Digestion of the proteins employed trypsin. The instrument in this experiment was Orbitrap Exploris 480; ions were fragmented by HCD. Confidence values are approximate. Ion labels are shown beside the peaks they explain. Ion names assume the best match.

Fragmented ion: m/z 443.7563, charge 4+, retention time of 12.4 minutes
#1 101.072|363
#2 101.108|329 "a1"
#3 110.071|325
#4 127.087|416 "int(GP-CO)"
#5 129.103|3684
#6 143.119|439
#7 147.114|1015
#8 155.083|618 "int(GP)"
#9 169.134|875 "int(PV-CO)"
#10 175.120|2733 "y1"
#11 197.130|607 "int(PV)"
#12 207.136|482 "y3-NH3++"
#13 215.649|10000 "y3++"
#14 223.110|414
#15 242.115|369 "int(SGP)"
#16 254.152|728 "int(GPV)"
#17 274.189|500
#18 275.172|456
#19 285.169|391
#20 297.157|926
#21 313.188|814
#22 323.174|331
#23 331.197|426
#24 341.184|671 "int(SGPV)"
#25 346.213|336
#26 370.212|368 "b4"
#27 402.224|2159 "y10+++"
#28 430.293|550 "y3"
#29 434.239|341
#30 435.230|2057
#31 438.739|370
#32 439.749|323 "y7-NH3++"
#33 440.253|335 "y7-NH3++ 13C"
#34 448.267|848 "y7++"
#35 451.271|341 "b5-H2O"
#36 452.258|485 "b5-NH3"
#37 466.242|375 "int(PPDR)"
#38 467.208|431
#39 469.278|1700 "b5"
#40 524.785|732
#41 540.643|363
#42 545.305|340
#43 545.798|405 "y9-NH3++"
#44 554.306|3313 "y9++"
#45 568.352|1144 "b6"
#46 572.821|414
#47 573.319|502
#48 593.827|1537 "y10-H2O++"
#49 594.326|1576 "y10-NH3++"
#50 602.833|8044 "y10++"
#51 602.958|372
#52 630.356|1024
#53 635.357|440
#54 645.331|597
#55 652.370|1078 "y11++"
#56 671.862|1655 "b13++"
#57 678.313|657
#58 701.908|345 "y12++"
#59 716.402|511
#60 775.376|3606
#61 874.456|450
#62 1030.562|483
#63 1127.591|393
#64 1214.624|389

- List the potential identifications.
  KSGPVVPPDRPPDVRR
Probability correct: 0.99

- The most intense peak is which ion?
  You are looking at y3++ at m/z 215.649, which corresponds to the last 3 residues (VRR), charge 2+.

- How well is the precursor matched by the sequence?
  By calculation the m/z is 443.7536, which means an error of +6.1 ppm.